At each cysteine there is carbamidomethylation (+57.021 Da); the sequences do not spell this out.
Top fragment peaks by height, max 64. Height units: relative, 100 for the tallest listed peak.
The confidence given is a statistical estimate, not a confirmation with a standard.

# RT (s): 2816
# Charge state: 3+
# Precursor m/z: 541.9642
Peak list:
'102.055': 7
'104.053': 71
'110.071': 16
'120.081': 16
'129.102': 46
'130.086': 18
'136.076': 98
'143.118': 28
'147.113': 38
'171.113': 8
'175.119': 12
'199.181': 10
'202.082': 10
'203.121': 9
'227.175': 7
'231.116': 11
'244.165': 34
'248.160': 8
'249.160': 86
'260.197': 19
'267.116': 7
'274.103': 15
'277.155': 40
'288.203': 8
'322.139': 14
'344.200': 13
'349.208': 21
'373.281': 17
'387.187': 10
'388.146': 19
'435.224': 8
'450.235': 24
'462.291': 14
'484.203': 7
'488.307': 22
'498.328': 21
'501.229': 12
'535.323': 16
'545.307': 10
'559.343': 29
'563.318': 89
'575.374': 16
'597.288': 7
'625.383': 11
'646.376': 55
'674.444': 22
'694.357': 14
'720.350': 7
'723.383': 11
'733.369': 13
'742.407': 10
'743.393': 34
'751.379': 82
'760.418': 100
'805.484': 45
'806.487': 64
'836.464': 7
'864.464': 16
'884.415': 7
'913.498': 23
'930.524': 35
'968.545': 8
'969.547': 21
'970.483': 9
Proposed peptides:
- KSAYLMGLNSADLLK	secure, 99%
PTMs: none | Chemical formula: C72H122N18O22S | Monoisotopic mass: 1622.8702 Da | Precursor mass error: +0.4 ppm | Explained intensity: 73% | Bond coverage: 11 of 14 | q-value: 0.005 | Measured neutral mass: 1622.871 Da | Residues the ladder does not order: K1-Y4
Peak identities:
104.053: Imm-M
129.102: y1-H2O
130.086: y1-NH3
136.076: Imm-Y
143.118: int(GL-CO)
147.113: y1
171.113: int(GL)
199.181: int(LL-CO)
202.082: int(NS)
227.175: int(LL)
249.160: int(YL-CO)
260.197: y2
274.103: int(SAD)
277.155: int(YL)
322.139: int(SAY)
373.281: y3
387.187: int(SADL)
388.146: int(NSAD)
435.224: int(SAYL)
450.235: b4
488.307: y4
535.323: a5
545.307: b5-H2O
559.343: y5
563.318: b5
646.376: y6
694.357: b6
723.383: a7
733.369: b7-H2O
742.407: y7-H2O
743.393: y7-NH3
751.379: b7
760.418: y7
836.464: a8
864.464: b8
913.498: y9-NH3
930.524: y9

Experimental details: Species sampled: Homo sapiens. Sample details: material: right atrium biopsy; clinical group: mitral valve regurgitation; fraction: 7. The protein sample was treated with trypsin for digestion. Precursors were fragmented using HCD; instrument: Q Exactive.